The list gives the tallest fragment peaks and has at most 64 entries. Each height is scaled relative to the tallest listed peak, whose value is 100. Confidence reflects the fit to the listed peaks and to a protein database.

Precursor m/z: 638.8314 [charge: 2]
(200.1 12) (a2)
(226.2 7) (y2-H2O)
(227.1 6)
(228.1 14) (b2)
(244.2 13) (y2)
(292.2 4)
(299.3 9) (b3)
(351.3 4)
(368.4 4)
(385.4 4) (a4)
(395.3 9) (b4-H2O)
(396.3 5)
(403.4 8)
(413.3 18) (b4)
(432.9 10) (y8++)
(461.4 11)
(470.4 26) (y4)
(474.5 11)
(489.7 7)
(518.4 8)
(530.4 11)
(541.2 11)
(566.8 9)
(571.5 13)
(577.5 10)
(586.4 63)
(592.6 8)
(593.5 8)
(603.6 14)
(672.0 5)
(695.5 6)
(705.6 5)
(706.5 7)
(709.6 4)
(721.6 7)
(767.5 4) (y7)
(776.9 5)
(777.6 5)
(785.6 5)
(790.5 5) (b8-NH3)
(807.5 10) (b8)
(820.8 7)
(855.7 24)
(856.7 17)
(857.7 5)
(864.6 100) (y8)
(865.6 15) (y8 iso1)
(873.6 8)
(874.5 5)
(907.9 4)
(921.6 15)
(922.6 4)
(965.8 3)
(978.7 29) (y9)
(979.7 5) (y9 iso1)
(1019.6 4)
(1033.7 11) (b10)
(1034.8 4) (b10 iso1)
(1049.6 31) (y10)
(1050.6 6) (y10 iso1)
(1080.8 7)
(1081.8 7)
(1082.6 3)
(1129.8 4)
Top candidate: [Carbamidomethyl]-GLANPEPAPEPK 0.65
Precursor neutral mass: 1275.648 Da

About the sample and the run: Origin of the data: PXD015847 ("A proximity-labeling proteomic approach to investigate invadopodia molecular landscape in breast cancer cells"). The sample originates from Homo sapiens. Recorded for this sample: strain: MDA-MB-231; material: cells; extract: avidin pulldown of biotinylated proteins. Cleavage enzyme: trypsin. The instrument used was LTQ Orbitrap Velos. Low-resolution MS/MS; allow 0.5 m/z on fragment masses.